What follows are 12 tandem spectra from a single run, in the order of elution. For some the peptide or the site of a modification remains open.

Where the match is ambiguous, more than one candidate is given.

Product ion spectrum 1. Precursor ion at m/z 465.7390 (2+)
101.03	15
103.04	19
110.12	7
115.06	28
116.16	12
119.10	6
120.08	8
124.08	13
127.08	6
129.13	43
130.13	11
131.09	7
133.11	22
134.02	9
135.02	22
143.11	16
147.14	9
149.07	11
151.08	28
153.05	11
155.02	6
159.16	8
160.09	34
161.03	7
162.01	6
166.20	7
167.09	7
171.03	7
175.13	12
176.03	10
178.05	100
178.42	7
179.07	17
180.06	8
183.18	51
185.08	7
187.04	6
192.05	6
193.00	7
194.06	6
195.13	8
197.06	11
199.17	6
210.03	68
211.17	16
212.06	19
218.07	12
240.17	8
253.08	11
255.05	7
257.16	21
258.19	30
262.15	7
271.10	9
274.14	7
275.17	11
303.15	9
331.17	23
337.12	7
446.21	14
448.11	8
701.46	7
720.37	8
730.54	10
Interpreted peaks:
ion	m/z
y1 +K	147.14
y2 +Q	275.17
y6	720.37
y1-18	129.13
y2-18	257.16
y2-17	258.19
b2-18	193.00
a2	183.18
Sequences that fit:
- PIC[Carbamidomethyl]GIDQK: about even
Precursor neutral mass: 929.463 Da

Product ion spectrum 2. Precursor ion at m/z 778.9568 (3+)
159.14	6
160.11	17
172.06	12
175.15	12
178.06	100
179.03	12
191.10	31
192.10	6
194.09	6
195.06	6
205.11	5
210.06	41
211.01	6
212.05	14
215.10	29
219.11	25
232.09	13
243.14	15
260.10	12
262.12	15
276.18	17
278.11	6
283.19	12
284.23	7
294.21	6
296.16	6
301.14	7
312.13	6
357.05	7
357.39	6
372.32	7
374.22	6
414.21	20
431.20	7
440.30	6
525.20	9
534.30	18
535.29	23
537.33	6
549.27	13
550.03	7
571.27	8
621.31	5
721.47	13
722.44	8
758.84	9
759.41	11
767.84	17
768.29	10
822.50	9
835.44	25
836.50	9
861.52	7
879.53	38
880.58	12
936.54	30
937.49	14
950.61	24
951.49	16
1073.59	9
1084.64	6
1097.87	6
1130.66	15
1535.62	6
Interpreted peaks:
ion	m/z
y1 +R	175.15
y3 +AQ	374.22
y4 +C[Carbamidomethyl]	534.30
y7 +GED	835.44
y8 +T	936.54
y9 +H	1073.59
y9^2	537.33
y10 +G	1130.66
y13^2 +C[Carbamidomethyl]DE	767.84
b2 +C[Pyro-carbamidomethyl]V	243.14
b3 +N	357.05
b4 +G	414.21
y11-18^2	621.31
y13-18^2	758.84
b5-17	525.20
a2	215.10
y7 M+1	836.50
y8 M+1	937.49
Sequences that fit:
- C[Pyro-carbamidomethyl]VNGQC[Carbamidomethyl]VC[Carbamidomethyl]DEGHTGEDC[Carbamidomethyl]AQR: more likely than not
Precursor neutral mass: 2333.849 Da

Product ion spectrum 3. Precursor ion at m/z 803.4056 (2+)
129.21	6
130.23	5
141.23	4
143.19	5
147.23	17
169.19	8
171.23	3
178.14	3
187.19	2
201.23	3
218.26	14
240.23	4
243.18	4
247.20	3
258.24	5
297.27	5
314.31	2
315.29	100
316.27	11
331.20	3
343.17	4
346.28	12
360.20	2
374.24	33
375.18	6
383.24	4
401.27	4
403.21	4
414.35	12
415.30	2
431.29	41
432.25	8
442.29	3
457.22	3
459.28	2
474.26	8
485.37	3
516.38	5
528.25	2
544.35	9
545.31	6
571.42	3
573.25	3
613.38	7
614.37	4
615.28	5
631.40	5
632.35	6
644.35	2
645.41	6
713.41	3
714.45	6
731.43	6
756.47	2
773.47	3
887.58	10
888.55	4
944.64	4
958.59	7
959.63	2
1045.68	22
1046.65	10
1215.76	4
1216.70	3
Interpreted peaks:
ion	m/z
y1 +K	147.23
y2 +A	218.26
y3 +P	315.29
y4 +V	414.35
y5 +A	485.37
y6 +C[Carbamidomethyl]	645.41
y7 +Q	773.47
y8 +N	887.58
y9 +A	958.59
y10 +S	1045.68
y12 +GL	1215.76
y1-18	129.21
y2-17	201.23
y3-18	297.27
y7-17	756.47
b3-17	374.24
b4-17	431.29
b5-17	544.35
b6-17	631.40
b9-17	944.64
b3-17 M+1	375.18
y4 M+1	415.30
b4-17 M+1	432.25
y8 M+1	888.55
y9 M+1	959.63
y10 M+1	1046.65
y12 M+1	1216.70
Sequences that fit:
- QYVGLSANQC[Carbamidomethyl]AVPAK: almost certain
Chemical formula: C69H112N20O22S; Intensity explained: 67%; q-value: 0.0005; Precursor neutral mass: 1604.797 Da

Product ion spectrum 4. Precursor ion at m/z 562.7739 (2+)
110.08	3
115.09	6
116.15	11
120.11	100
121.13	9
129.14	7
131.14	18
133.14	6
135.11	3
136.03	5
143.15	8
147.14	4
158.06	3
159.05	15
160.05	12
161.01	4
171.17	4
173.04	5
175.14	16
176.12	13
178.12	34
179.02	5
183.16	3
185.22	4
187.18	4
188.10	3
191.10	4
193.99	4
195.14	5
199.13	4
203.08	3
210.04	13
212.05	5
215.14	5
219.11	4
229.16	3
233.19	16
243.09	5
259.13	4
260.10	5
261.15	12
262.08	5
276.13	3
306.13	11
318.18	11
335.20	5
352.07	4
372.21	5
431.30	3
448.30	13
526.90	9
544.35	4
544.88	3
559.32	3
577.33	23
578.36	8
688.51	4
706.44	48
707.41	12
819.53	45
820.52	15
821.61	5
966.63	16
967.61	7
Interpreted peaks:
ion	m/z
y1 +R	175.14
y2 +C[Carbamidomethyl]	335.20
y3 +I	448.30
y4 +E	577.33
y5 +E	706.44
y6 +L	819.53
y7 +F	966.63
b2 +SA	159.05
b3 +F	306.13
y1-17	158.06
y2-17	318.18
y3-17	431.30
y4-18	559.32
y5-18	688.51
a2	131.14
immonium F	120.11
y4 M+1	578.36
y5 M+1	707.41
y6 M+1	820.52
y7 M+1	967.61
Sequences that fit:
- SAFLEEIC[Carbamidomethyl]R: almost certain
Chemical formula: C48H77N13O16S; Intensity explained: 57%; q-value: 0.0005; Precursor neutral mass: 1123.533 Da

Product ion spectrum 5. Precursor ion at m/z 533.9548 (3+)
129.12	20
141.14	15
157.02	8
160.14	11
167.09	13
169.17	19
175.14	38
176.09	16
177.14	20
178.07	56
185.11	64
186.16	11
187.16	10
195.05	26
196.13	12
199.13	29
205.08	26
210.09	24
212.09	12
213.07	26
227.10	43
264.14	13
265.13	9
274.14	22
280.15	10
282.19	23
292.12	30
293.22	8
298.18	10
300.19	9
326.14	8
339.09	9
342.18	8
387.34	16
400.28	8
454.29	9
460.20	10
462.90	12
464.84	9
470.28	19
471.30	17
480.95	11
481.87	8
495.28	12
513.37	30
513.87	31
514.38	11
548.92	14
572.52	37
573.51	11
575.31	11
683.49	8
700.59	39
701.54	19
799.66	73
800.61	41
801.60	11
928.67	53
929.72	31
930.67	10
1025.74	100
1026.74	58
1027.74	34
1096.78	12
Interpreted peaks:
ion	m/z
y1 +R	175.14
y3 +IV	387.34
y4 +K[Carbamidomethyl]	572.52
y5 +Q	700.59
y6 +V	799.66
y7 +E	928.67
y7^2	464.84
y8 +P	1025.74
y8^2	513.37
y9 +A	1096.78
y9^2	548.92
b2 +DP	213.07
b3 +S	300.19
b6 +GFA	575.31
y5-17	683.49
b3-18	282.19
a2	185.11
y4 M+1	573.51
y5 M+1	701.54
y6 M+1	800.61
y7 M+1	929.72
y8 M+1	1026.74
Sequences that fit:
- DPSGFAPEVQK[Carbamidomethyl]IVR: highly likely
Chemical formula: C71H114N20O22; Intensity explained: 51%; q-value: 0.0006; Precursor neutral mass: 1598.843 Da

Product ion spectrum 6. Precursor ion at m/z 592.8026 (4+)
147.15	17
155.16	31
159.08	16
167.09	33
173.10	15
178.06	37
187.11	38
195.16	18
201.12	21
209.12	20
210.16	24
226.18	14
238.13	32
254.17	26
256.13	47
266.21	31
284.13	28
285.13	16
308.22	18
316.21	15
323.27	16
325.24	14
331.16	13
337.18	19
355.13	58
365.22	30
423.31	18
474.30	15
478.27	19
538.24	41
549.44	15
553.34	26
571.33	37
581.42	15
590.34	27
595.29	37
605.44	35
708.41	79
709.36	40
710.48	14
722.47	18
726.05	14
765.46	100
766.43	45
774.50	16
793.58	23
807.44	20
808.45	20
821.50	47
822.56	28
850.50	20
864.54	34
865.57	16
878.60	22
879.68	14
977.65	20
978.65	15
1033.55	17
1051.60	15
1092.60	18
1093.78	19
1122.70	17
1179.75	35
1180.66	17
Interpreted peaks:
ion	m/z
y1 +K	147.15
y2 +H	284.13
y3 +A	355.13
y4 +H[Carbamidomethyl]	549.44
y7 +SDL	864.54
y8 +L	977.65
y9 +D	1092.60
y10 +S	1179.75
y10^2	590.34
y13^2 +GTL	726.05
y14^2 +P	774.50
b4	365.22
b5 +L	478.27
b7 +DD	708.41
b8 +L	821.50
b12^2	595.29
y2-18	266.21
b3-18	210.16
y3-18 or a4	337.18
b7 M+1	709.36
b8 M+1	822.56
y7 M+1	865.57
y8 M+1	978.65
y10 M+1	1180.66
Sequences that fit:
- AVGHLDDLPGTLSDLSDLH[Carbamidomethyl]AHK: about even
- AVGHLDDLPGTLSDLSD[Carbamidomethyl]LHAHK: less likely
- AVGHLDDLPGTLSD[Carbamidomethyl]LSDLHAHK: less likely
The fragments leave the site open.
Precursor neutral mass: 2367.181 Da

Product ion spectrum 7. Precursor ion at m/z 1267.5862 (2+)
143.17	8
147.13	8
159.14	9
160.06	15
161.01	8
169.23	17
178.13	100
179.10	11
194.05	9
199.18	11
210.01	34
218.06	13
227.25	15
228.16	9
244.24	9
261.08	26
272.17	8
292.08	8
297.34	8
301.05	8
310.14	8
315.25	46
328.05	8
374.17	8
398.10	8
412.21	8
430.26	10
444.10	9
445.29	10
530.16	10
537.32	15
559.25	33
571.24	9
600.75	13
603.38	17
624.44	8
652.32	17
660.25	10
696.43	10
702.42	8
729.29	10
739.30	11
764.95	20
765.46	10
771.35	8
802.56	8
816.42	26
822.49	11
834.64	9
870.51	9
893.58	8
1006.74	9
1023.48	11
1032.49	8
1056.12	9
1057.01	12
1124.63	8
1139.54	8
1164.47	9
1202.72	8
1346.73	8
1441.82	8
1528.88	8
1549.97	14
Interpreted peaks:
ion	m/z
y1 +K	147.13
y2 +N	261.08
y3 +I	374.17
y4 +Y	537.32
y5 +D	652.32
y7 +AV	822.49
y8 +A	893.58
b7	816.42
b13^2	729.29
b14 +A	1528.88
b14^2	764.95
y2-17	244.24
y15-18^2	802.56
Sequences that fit:
- KEPAC[Carbamidomethyl]DDPDTEQAALAAVDYINK: highly likely
Chemical formula: C107H168N28O41S; Intensity explained: 20%; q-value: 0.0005; Precursor neutral mass: 2533.158 Da

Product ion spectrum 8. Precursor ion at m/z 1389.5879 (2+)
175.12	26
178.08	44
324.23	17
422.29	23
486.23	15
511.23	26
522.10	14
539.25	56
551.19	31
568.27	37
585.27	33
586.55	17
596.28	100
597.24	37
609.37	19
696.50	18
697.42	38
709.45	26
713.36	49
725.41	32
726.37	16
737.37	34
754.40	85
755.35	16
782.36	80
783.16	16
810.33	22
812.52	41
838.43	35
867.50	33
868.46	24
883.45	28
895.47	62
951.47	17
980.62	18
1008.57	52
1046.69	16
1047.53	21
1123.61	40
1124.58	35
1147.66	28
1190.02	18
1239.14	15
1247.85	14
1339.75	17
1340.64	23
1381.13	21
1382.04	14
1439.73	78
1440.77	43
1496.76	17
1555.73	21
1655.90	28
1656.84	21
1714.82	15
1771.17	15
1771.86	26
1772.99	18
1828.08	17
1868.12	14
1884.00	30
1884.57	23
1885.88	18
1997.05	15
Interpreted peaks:
ion	m/z
y1 +R	175.12
y3 +SC[Carbamidomethyl]	422.29
y4 +Y	585.27
y5 +Q	713.36
y6 +V	812.52
y7 +A	883.45
y8 +Y	1046.69
y9 +T	1147.66
y11 +YE	1439.73
y13 +TD	1655.90
y15 +ID	1884.00
y16 +I	1997.05
b5	596.28
b6 +W	782.36
b7 +I	895.47
b8 +I	1008.57
b9 +D	1123.61
b11 +TD	1339.75
b14-18	1714.82
a5	568.27
a6	754.40
a8	980.62
b5 M+1	597.24
b9 M+1	1124.58
y11 M+1	1440.77
y13 M+1	1656.84
Sequences that fit:
- GNDDH[Carbamidomethyl]WIIDTDYETYAVQYSC[Carbamidomethyl]R: about even
- GND[Carbamidomethyl]DHWIIDTDYETYAVQYSC[Carbamidomethyl]R: less likely
- GNDD[Carbamidomethyl]HWIIDTDYETYAVQYSC[Carbamidomethyl]R: less likely
- [Carbamidomethyl]-GNDDHWIIDTDYETYAVQYSC[Carbamidomethyl]R: less likely
The fragments leave the site open.
Precursor neutral mass: 2777.161 Da

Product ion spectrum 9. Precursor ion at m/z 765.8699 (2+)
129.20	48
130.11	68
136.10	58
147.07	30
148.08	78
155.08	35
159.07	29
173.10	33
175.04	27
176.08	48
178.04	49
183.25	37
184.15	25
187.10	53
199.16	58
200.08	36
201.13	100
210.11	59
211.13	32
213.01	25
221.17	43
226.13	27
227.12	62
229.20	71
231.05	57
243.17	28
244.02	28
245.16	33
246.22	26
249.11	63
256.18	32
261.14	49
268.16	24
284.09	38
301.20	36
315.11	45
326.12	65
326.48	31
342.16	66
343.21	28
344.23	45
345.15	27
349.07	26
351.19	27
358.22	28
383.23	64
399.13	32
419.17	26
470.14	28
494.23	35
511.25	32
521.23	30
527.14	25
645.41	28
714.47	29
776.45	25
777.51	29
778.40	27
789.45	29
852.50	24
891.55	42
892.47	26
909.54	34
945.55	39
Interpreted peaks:
ion	m/z
y1 +E	148.08
y2 +I	261.14
b2 +FT	249.11
b4 +LG	419.17
b6 +PE	645.41
b9 +DQG	945.55
y2-18	243.17
y3-18	358.22
b2-18	231.05
b3-18	344.23
a2	221.17
Sequences that fit:
- FTLGPEDQGPLDIE: highly likely
Chemical formula: C68H103N15O25; Intensity explained: 19%; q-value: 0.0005; Precursor neutral mass: 1529.725 Da

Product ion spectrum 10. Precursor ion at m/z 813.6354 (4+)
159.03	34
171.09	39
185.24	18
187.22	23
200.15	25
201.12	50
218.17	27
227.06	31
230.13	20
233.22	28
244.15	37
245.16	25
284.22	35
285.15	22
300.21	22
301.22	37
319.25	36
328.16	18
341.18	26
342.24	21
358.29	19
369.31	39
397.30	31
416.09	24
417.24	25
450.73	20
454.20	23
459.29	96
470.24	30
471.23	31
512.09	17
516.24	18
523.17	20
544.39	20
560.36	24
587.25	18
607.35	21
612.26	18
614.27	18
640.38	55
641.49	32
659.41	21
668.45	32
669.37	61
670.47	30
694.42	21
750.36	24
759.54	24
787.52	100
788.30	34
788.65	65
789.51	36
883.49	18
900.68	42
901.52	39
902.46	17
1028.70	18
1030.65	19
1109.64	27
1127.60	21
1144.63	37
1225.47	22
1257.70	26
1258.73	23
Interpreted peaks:
ion	m/z
y2 +AK	218.17
y3 +T	319.25
b2 +KD	244.15
b3 +P	341.18
b3^2	171.09
b4 +E	470.24
b6 +GL	640.38
b7 +F	787.52
b8^2 +L	450.73
b9 +Q	1028.70
b11 +DN	1257.70
y2-18	200.15
y2-17	201.12
b11 M+1	1258.73
Sequences that fit:
- KDPEGLFLQDNIVAEFSVDENGHM[Oxidation]C[Carbamidomethyl]ATAK: highly likely
Chemical formula: C139H215N37O49S2; Intensity explained: 27%; Precursor neutral mass: 3250.512 Da

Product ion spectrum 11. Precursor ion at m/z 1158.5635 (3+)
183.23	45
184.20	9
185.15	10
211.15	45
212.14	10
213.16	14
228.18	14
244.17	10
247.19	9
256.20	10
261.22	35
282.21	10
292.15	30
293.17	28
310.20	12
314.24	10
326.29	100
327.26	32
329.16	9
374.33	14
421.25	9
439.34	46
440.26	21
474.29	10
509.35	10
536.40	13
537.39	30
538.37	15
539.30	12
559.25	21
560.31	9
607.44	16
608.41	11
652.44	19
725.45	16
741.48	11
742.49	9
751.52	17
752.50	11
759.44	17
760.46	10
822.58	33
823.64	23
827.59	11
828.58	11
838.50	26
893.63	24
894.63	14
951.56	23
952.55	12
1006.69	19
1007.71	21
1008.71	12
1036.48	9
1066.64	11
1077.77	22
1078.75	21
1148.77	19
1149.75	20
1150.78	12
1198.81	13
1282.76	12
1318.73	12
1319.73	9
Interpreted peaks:
ion	m/z
y2 +NK	261.22
y3 +I	374.33
y4 +Y	537.39
y5 +D	652.44
y6 +V	751.52
y7 +A	822.58
y8 +A	893.63
y9 +L	1006.69
y10 +A	1077.77
y11 +A	1148.77
b2 +IP	211.15
b4 +LD	439.34
b5 +P	536.40
a2	183.23
y8 M+1	894.63
Sequences that fit:
- IPLDPIAGYKEPAC[Carbamidomethyl]DDPDTEQAALAAVDYINK: highly likely
Chemical formula: C153H237N37O53S; Intensity explained: 33%; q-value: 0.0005; Precursor neutral mass: 3472.669 Da

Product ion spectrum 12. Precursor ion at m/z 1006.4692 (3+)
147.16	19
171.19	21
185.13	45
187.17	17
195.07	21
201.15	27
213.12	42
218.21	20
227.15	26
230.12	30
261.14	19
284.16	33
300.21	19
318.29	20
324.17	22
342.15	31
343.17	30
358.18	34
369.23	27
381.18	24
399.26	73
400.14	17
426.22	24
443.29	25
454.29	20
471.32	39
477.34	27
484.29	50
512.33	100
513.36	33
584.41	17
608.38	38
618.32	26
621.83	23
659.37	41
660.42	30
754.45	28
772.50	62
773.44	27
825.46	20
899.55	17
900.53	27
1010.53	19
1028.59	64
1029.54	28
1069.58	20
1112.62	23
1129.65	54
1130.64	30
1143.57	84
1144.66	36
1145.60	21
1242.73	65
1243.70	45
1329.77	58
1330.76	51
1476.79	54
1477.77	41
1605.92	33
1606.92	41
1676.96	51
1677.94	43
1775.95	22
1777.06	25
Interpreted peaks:
ion	m/z
y1 +K	147.16
y2 +A	218.21
y5 +SAT	477.34
y6 +M	608.38
y9 +N[Ammonia-loss]GH	899.55
y10 +E	1028.59
y11 +D	1143.57
y13 +SV	1329.77
y14 +F	1476.79
y15 +E	1605.92
y16 +A	1676.96
b2 +DP	213.12
b3 +E	342.15
b4 +G	399.26
b5 +L	512.33
b6 +F	659.37
b7 +L	772.50
b8 +Q	900.53
b10 +DN	1129.65
y2-17	201.15
y10-18	1010.53
b3-18	324.17
b4-18	381.18
b7-18	754.45
b10-17	1112.62
a2	185.13
y12^2 or b11^2	621.83
b11 or y12	1242.73
y17 or b16	1775.95
b4 M+1	400.14
b5 M+1	513.36
b7 M+1	773.44
y10 M+1	1029.54
b10 M+1	1130.64
y11 M+1	1144.66
y13 M+1	1330.76
y14 M+1	1477.77
y15 M+1	1606.92
y16 M+1	1677.94
Sequences that fit:
- DPEGLFLQDNIVAEFSVDEN[Ammonia-loss]GHMSATAK: more likely than not
Precursor neutral mass: 3016.386 Da

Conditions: Protein cleavage by trypsin. Dissociation method: HCD. Fragments were measured at unit resolution, so match them within 0.5 m/z.